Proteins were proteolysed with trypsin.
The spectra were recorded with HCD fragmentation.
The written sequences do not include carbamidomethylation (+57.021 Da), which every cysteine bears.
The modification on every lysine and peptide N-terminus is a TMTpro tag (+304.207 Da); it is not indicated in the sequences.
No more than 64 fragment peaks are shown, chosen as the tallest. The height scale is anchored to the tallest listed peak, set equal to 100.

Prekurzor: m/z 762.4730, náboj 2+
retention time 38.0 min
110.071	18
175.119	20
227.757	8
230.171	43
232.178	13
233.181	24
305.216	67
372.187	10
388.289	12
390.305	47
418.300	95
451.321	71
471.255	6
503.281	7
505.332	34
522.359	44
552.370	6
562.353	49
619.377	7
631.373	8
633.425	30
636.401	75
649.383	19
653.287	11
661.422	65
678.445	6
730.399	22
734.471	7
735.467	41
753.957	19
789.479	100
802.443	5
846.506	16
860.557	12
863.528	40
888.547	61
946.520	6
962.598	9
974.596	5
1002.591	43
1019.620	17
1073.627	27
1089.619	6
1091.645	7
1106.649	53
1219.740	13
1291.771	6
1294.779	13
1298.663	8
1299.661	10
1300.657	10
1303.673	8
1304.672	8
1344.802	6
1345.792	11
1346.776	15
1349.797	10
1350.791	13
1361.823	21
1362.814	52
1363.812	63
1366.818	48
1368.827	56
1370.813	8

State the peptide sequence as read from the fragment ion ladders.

With a charge of 2+, the precursor at m/z 762.4730 amounts to 1522.931 Da as a neutral molecule.

y series from the C-terminal end, starting value H2O + H+ (19.018):
y1 451.321: +432.303 = K(+304.21)
y2 522.359: +71.038 = A
y3 636.401: +114.042 = N
y4 735.467: +99.066 = V
y5 863.528: +128.061 = Q
y6 962.598: +99.070 = V
y7 1019.620: +57.022 = G
y8 1106.649: +87.029 = S
From the final y ion to the full peptide (MH+): 417.29 = L/I with the terminal +304.21

b ladder (N-terminus first), start = proton (1.007):
b1 418.300: +417.293 = L/I with the terminal +304.21
b2 505.332: +87.032 = S
b3 562.353: +57.021 = G
b4 661.422: +99.069 = V
b5 789.479: +128.057 = Q
b6 888.547: +99.068 = V
b7 1002.591: +114.044 = N
b8 1073.627: +71.036 = A
Delta mass, final b ion to full peptide (MH+ minus water): 432.30 = K(+304.21)

The match is the peptide ISGVQVNAK. Its calculated mass is 1522.933 Da. The mass differences alone cannot distinguish L from I.

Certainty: 0.99
Fragment matches: 305.22 -> tag ion, 372.19 -> int(SGVQ), 390.31 -> a1+, 418.30 -> b1+, 451.32 -> y1+, 505.33 -> b2+, 522.36 -> y2+, 562.35 -> b3+, 619.38 -> y3-NH3+, 633.43 -> a4+, 636.40 -> y3+, 661.42 -> b4+, 735.47 -> y4+, 753.96 -> precursor-NH3++, 789.48 -> b5+, 846.51 -> y5-NH3+, 860.56 -> a6+, 863.53 -> y5+, 888.55 -> b6+, 962.60 -> y6+, 974.60 -> a7+, 1002.59 -> b7+, 1019.62 -> y7+, 1073.63 -> b8+, 1089.62 -> y8-NH3+, 1106.65 -> y8+